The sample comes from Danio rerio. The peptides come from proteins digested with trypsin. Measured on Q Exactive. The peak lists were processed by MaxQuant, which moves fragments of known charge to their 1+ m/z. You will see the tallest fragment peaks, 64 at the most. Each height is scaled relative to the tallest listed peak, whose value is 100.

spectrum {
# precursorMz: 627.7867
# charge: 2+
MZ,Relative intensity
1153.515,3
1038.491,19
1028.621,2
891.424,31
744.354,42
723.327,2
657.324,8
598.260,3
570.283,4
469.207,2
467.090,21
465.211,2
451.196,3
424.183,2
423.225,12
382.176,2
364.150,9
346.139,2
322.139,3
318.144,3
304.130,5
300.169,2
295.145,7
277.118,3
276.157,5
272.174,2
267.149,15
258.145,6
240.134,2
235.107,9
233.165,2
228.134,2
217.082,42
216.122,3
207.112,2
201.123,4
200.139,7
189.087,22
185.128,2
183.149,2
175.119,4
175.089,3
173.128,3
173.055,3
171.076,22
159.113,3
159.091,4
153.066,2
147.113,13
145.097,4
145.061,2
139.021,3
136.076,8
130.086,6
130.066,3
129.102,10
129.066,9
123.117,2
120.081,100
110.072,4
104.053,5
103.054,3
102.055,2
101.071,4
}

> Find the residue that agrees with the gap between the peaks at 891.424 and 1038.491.
The residue matching the gap of 147.067 is phenylalanine (F), residue mass 147.068.

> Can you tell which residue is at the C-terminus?
Lysine, i.e. K.

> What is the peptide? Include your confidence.
- TDFFSSFFEK	high

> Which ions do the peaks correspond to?
E immonium = 102.055, F immonium = 120.081, y1-H2O = 129.102, y1-NH3 = 130.086, y1 = 147.113, a2 = 189.087, internal-FS-CO = 207.112, b2 = 217.082, internal-FS = 235.107, y2-H2O = 258.145, internal-FF-CO = 267.149, y2 = 276.157, internal-FE = 277.118, internal-FF = 295.145, internal-FSS-H2O = 304.130, internal-FSS = 322.139, b3-H2O = 346.139, b3 = 364.150, internal-FFS = 382.176, y3 = 423.225, internal-FFE = 424.183, internal-FFSS = 469.207, y5 = 657.324, y6 = 744.354, y7 = 891.424, y8 = 1038.491, y9 = 1153.515

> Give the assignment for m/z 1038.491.
The peak at m/z 1038.491 is assigned to y8, which represents the last 8 residues (FFSSFFEK), charge 1+.

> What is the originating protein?
polynucleotide adenylyltransferase (papolg, Q6PGV5), residues 128 to 137.

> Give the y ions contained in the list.
y1, y2, y3, y5, y6, y7, y8 and y9.